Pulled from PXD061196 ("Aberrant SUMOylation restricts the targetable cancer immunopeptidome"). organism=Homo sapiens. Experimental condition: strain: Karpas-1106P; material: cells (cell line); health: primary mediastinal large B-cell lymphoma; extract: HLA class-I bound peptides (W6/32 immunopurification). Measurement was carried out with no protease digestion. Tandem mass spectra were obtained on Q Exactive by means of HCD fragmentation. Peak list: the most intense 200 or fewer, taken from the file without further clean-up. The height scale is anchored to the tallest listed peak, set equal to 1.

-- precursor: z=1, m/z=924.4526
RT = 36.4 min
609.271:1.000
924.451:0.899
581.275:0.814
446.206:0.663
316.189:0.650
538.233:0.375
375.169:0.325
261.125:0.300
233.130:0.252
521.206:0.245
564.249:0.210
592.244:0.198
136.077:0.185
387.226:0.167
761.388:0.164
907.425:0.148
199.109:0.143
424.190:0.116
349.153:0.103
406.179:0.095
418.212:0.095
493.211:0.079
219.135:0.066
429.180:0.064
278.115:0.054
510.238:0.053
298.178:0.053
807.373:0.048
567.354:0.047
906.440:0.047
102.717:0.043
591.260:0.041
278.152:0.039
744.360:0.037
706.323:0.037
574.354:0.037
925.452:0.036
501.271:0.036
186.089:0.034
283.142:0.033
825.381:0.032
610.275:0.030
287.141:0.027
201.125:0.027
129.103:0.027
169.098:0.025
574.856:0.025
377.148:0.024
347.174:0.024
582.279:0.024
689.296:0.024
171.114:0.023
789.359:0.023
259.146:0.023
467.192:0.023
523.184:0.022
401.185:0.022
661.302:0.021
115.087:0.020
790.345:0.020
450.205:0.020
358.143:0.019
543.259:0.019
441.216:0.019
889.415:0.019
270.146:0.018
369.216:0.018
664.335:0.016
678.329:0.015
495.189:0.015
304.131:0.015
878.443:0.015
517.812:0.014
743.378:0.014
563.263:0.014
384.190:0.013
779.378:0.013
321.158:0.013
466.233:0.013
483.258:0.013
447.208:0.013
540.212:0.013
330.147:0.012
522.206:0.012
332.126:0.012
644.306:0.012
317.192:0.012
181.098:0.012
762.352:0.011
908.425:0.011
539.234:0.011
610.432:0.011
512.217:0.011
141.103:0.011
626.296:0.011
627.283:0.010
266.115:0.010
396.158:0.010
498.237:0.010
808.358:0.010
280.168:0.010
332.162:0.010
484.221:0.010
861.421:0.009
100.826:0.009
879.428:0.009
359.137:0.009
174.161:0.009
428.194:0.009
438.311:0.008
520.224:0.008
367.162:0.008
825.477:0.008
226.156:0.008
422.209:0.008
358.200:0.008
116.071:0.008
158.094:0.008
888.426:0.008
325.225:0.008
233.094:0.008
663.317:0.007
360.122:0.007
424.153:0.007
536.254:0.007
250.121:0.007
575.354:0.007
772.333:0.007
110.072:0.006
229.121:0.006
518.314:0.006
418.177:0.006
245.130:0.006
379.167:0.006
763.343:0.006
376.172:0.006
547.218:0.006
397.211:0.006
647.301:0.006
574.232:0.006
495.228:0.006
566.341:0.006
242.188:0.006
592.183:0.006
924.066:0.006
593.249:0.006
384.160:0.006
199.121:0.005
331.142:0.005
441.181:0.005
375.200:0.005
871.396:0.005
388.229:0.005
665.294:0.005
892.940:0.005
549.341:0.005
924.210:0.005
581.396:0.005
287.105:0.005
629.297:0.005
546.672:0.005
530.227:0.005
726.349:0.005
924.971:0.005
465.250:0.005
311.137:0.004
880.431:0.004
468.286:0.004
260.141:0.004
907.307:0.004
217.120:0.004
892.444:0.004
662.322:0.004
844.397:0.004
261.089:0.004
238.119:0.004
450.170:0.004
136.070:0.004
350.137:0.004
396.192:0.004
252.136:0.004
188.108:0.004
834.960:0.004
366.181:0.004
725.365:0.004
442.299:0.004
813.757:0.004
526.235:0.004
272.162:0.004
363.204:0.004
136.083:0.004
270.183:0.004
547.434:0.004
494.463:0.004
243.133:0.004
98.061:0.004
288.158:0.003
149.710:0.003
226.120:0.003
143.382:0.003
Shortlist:
#1 YPYNAPTV (confidence 0.99)
Modifications: none | Molecular formula: C44H61N9O13 | Error: +7.0 ppm | Cleavages seen: 7 of 7 | Organism: Homo sapiens | Measured neutral mass: 923.445 Da
Ions assigned: 219.14 y2; 316.19 y3; 387.23 y4; 501.27 y5; 664.34 y6; 761.39 y7; 261.13 b2; 424.19 b3; 538.23 b4; 609.27 b5; 706.32 b6; 807.37 b7; 201.13 y2-H2O; 298.18 y3-H2O; 369.22 y4-H2O; 483.26 y5-H2O; 743.38 y7-H2O; 744.36 y7-NH3; 520.22 b4-H2O; 521.21 b4-NH3; 591.26 b5-H2O; 592.24 b5-NH3; 689.30 b6-NH3; 789.36 b7-H2O; 790.35 b7-NH3; 233.13 a2; 396.19 a3; 510.24 a4; 581.28 a5; 678.33 a6; 779.38 a7; 906.44 prec-H2O; 907.43 prec-NH3; 924.45 prec; 141.10 int(AP-CO); 158.09 int(NA-CO); 169.10 int(AP); 171.11 int(PT-CO); 181.10 int(PT-H2O); 186.09 int(NA); 199.11 int(PT); 250.12 int(YN-CO); 252.14 int(APT-H2O); 270.15 int(APT); 278.12 int(YN); 283.14 int(NAP); 349.15 int(YNA); 375.17 int(PYN); 384.19 int(NAPT); 446.21 int(PYNA); 543.26 int(PYNAP); 644.31 int(PYNAPT); 136.08 imm Y; 317.19 y3 13C; 376.17 int(PYN) 13C; 388.23 y4 13C; 447.21 int(PYNA) 13C; 522.21 b4-NH3 13C; 539.23 b4 13C; 582.28 a5 13C; 593.25 b5-NH3 13C; 610.28 b5 13C; 908.43 prec-NH3 13C; 925.45 prec 13C